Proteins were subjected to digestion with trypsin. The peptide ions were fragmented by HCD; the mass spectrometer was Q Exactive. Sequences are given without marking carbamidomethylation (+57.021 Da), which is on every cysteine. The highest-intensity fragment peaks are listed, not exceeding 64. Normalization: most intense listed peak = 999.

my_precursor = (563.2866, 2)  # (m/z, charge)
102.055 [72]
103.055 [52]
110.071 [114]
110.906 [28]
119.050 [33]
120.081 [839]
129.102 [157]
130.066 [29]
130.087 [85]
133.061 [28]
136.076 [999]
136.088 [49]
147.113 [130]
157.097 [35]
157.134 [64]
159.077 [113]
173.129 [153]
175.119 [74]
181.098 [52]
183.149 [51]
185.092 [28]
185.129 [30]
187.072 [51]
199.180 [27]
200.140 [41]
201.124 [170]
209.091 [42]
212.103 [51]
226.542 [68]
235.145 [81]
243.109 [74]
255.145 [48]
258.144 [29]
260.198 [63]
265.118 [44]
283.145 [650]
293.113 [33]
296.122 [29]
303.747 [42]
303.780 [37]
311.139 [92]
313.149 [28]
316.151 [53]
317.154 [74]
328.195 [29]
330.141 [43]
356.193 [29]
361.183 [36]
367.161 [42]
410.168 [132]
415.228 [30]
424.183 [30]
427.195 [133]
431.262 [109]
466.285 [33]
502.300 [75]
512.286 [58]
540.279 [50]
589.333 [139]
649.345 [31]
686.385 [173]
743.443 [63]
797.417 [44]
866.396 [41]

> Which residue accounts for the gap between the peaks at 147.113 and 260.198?
With a residue mass of 113.084, leucine or isoleucine (L/I) matches the gap of 113.085.

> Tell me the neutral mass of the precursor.
1124.559 Da [(m/z − 1.00728) × 2].

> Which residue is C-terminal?
The residue is lysine (K).

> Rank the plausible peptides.
* FYEPSAGNIK (confidence 90%)

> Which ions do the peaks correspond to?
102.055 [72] imm. E
103.055 [52] none
110.071 [114] none
110.906 [28] none
119.050 [33] none
120.081 [839] imm. F
129.102 [157] y_1-H2O
130.066 [29] none
130.087 [85] y_1-NH3
133.061 [28] none
136.076 [999] imm. Y
136.088 [49] none
147.113 [130] y_1
157.097 [35] internal-PS-CO
157.134 [64] none
159.077 [113] internal-SA
173.129 [153] none
175.119 [74] none
181.098 [52] none
183.149 [51] none
185.092 [28] internal-PS
185.129 [30] none
187.072 [51] none
199.180 [27] none
200.140 [41] none
201.124 [170] none
209.091 [42] none
212.103 [51] none
226.542 [68] none
235.145 [81] none
243.109 [74] internal-AGN
255.145 [48] none
258.144 [29] none
260.198 [63] y_2
265.118 [44] internal-YE-CO
283.145 [650] a_2
293.113 [33] internal-YE
296.122 [29] none
303.747 [42] none
303.780 [37] none
311.139 [92] b_2
313.149 [28] internal-PSAG
316.151 [53] none
317.154 [74] none
328.195 [29] none
330.141 [43] internal-SAGN
356.193 [29] internal-AGNI
361.183 [36] none
367.161 [42] none
410.168 [132] none
415.228 [30] none
424.183 [30] none
427.195 [133] internal-PSAGN
431.262 [109] y_4
466.285 [33] none
502.300 [75] y_5
512.286 [58] none
540.279 [50] internal-PSAGNI
589.333 [139] y_6
649.345 [31] none
686.385 [173] y_7
743.443 [63] none
797.417 [44] y_8-H2O
866.396 [41] none

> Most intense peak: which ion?
Peak m/z 136.076 -> imm. Y: the immonium ion of tyrosine.

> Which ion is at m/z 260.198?
The ion observed at m/z 260.198 is y_2. It represents the last 2 residues (IK), charge 1+.